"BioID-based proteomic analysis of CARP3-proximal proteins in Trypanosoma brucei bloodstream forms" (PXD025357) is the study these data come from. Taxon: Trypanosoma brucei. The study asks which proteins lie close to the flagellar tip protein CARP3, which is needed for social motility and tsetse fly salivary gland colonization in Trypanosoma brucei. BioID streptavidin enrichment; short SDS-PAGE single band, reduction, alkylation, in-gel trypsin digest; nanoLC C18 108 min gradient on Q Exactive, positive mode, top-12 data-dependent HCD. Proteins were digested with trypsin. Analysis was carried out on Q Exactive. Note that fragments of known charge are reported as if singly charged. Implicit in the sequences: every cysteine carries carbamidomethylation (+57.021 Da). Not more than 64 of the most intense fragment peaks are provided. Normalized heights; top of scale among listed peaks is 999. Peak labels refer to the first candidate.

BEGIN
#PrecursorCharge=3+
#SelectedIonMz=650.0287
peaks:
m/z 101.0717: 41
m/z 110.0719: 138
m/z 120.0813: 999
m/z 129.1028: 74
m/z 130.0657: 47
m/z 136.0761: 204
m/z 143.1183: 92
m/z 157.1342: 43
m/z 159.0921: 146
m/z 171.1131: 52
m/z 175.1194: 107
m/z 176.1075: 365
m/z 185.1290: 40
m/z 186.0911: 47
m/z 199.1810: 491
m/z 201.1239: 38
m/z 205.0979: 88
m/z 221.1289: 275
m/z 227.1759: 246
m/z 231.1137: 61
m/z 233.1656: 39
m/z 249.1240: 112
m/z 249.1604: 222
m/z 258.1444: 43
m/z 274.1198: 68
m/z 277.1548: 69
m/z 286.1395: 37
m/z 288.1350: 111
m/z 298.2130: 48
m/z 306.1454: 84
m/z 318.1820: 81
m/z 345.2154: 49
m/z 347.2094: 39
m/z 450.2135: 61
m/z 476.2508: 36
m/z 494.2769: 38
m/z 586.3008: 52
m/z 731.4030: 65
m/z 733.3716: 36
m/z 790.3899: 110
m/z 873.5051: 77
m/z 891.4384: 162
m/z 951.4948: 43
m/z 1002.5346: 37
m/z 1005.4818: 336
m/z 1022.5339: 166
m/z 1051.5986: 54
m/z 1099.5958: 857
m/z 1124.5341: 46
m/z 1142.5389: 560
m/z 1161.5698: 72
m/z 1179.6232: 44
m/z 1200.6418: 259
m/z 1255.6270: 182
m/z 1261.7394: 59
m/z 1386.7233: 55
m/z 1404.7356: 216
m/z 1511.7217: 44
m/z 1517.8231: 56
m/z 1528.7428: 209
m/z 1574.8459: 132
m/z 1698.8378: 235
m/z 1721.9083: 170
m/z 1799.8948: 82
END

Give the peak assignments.
345.2154 -> y3; 873.5051 -> y7; 1002.5346 -> y8; 1099.5958 -> y9; 1200.6418 -> y10; 1404.7356 -> y12; 1517.8231 -> y13; 1574.8459 -> y14; 1721.9083 -> y15; 227.1759 -> b2; 129.1028 -> y1-H2O; 1386.7233 -> y12-H2O; 199.1810 -> a2; 288.1350 -> int(GFT-H2O); 306.1454 -> int(GFT); 318.1820 -> int(LFG); 101.0717 -> Imm-Q; 120.0813 -> Imm-F

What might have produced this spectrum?
ILFGLGFTPEMQLRPTK (99%)

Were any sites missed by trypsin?
None present.

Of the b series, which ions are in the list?
b2.